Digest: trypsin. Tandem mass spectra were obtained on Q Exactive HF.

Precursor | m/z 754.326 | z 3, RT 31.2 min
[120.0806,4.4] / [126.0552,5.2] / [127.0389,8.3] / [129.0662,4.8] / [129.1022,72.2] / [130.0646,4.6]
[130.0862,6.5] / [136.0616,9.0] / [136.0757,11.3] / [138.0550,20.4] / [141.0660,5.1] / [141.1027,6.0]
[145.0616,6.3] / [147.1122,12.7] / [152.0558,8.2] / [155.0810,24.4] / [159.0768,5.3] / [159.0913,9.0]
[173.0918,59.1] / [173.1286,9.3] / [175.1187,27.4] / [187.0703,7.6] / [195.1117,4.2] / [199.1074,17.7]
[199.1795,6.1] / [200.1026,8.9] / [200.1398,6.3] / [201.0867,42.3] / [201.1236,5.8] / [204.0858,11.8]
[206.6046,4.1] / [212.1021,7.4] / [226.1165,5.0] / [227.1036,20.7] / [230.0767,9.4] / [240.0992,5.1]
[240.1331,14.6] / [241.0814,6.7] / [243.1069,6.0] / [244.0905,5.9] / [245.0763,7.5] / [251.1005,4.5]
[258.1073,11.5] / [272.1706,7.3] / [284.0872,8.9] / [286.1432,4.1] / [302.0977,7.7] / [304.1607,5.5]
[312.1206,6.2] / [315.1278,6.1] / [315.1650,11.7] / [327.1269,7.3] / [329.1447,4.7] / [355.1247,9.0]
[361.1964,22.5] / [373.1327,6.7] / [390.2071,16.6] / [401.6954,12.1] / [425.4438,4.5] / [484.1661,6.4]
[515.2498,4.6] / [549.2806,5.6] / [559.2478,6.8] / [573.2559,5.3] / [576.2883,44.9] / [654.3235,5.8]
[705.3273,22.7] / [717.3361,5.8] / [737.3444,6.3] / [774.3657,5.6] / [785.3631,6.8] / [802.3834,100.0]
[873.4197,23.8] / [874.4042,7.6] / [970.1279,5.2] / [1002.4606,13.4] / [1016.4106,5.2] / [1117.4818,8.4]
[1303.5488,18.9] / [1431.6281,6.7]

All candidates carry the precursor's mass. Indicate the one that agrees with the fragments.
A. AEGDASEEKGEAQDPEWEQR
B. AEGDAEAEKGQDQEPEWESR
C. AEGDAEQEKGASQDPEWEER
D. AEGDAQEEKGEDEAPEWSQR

AEGDAQEEKGEDEAPEWSQR, option D.

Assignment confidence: 99%
Marked peaks: 802.3834 = y6 | 173.0918 = a2 | 576.2883 = y4 | 201.0867 = b2 | 175.1187 = y1 | 873.4197 = y7 | 705.3273 = y5 | 227.1036 = int PE | 1303.5488 = y11 | 199.1074 = int PE-CO | 390.2071 = y3 | 1002.4606 = y8 | 401.6954 = y6 2+ | 315.1650 = int EKG | 258.1073 = b3 | 355.1247 = b4-H2O | 159.0913 = Imm-W | 284.0872 = int EGD-H2O | 200.1026 = int AQ | 1117.4818 = y9 | 302.0977 = int EGD | 187.0703 = int EG | 245.0763 = int ED | 559.2478 = y9 2+ | 785.3631 = y6-NH3 | 1431.6281 = y12 | 373.1327 = b4 | 315.1278 = int DAQ | 244.0905 = int GDA | 159.0768 = int EG-CO | 240.0992 = b3-H2O | 329.1447 = int AQE